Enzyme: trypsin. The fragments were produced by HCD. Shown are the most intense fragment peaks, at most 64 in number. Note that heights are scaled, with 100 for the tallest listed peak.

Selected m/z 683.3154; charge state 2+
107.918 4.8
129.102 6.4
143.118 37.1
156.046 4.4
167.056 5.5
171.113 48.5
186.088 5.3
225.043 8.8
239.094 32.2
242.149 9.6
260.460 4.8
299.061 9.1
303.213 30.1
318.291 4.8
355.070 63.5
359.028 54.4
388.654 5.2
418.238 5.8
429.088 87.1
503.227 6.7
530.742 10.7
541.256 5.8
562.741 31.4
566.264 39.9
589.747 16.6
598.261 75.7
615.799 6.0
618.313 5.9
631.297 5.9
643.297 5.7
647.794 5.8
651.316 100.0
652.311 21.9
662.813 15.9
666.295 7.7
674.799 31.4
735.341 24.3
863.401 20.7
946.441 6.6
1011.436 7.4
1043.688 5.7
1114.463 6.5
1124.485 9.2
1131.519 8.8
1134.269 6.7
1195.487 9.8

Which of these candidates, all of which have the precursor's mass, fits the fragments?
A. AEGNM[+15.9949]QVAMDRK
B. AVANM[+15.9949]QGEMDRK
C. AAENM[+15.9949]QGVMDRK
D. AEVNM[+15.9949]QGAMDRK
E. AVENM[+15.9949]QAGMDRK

Choice B (AVANM[+15.9949]QGEMDRK). Matched b and y ions stand at 3 for A, 11 for B, 3 for C, 3 for D and 5 for E.

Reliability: confident, 99%
Fragment assignments:
p-CH4SO^2+: 651.316
y_10^2+: 598.261
b_2: 171.113
y_10-CH4SO^2+: 566.264
a_2: 143.118
p-NH3^2+: 674.799
y_9^2+: 562.741
y_2: 303.213
y_6: 735.341
y_7: 863.401
y_10-NH3^2+: 589.747
y_9-CH4SO^2+: 530.742
b_3: 242.149
y_9: 1124.485
y_10-CH4SO: 1131.519
b_5: 503.227
y_8-CH4SO: 946.441
y_1-H2O: 129.102
y_11-CH4SO^2+: 615.799
y_3: 418.238
y_11^2+: 647.794